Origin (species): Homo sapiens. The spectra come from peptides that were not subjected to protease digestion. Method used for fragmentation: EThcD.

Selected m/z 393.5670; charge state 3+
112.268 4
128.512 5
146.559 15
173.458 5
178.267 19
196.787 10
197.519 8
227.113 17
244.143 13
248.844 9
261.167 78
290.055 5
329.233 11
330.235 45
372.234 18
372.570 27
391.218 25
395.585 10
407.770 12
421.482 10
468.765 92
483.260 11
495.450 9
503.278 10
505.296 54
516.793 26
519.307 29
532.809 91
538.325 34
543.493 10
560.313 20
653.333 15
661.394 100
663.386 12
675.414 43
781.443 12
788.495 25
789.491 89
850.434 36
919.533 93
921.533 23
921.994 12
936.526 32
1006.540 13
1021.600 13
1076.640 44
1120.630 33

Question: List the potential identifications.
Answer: SRMIRKM(ox)KL
P(correct): 99%

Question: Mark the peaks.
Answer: {"391.218": "z3", "519.307": "z4", "675.414": "z5", "788.495": "z6", "919.533": "z7", "538.325": "z8^2", "244.143": "b2", "261.167": "c2", "505.296": "c4", "661.394": "c5", "789.491": "c6", "936.526": "c7", "468.765": "c7^2", "532.809": "c8^2", "1076.640": "z8+H", "227.113": "b2-NH3", "372.234": "precursor-CH4SO^3"}

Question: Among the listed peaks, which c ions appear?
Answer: c2, c4, c5, c6, c7 and c8.